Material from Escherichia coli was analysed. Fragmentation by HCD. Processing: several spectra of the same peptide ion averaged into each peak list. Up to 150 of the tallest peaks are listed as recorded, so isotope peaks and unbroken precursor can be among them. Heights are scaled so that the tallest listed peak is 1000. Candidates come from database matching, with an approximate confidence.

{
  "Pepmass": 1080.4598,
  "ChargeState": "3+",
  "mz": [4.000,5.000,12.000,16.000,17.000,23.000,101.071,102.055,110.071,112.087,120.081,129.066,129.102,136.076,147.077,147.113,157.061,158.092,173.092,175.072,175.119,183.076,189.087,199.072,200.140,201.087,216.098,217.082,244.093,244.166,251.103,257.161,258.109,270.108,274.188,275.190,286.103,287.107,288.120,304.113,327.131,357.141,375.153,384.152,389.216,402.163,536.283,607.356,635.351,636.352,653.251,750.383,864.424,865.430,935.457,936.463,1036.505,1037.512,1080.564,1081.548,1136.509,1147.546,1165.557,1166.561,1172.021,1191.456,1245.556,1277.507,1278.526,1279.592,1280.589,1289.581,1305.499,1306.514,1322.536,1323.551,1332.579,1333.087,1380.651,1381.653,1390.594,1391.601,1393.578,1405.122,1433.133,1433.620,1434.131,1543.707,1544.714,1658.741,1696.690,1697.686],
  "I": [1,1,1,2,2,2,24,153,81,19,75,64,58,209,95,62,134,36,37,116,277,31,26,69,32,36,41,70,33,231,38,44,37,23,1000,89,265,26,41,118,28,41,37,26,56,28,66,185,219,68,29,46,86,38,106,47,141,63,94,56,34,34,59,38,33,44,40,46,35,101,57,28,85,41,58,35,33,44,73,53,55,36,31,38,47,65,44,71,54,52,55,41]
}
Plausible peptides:
- SSEAGGSSSFASNNIYDYTNETANDVFDVR + a sodium ion in place of a proton (+21.982 Da) (site open) (prob. 99%)
Protein: Maltoporin (lamB, P02943)
Position in protein: 171-200
Species: Escherichia coli
Ion assignments: 175.119 (y1 +R), 274.188 (y2 +V), 389.216 (y3 +D), 536.283 (y4 +F), 635.351 (y5 +V), 750.383 (y6 +D), 864.424 (y7 +N), 935.457 (y8 +A), 1036.505 (y9 +T), 1165.557 (y10 +E), 1279.592 (y11 +N), 1380.651 (y12 +T), 1543.707 (y13 +Y), 1658.741 (y14 +D), 175.072 (b2 +SS), 1191.456 (b13), 1305.499 (b14 +N), 1696.690 (b17 +IYD), 158.092 (y1-17), 257.161 (y2-17), 1147.546 (y10-18), 157.061 (b2-18), 147.077 (a2), 1277.507 (a14), 101.071 (AG-28 internal), 129.066 (AG internal), 173.092 (TA internal), 216.098 (TN internal), 244.093 (NE internal), 402.163 (TAND internal), 102.055 (immonium E), 112.087 (immonium R-17), 120.081 (immonium F), 136.076 (immonium Y), 275.190 (y2 13C), 636.352 (y5 13C), 865.430 (y7 13C), 936.463 (y8 13C), 1037.512 (y9 13C), 1166.561 (y10 13C), 1278.526 (a14 13C), 1280.589 (y11 13C), 1306.514 (b14 13C), 1381.653 (y12 13C), 1544.714 (y13 13C), 1697.686 (b17 13C)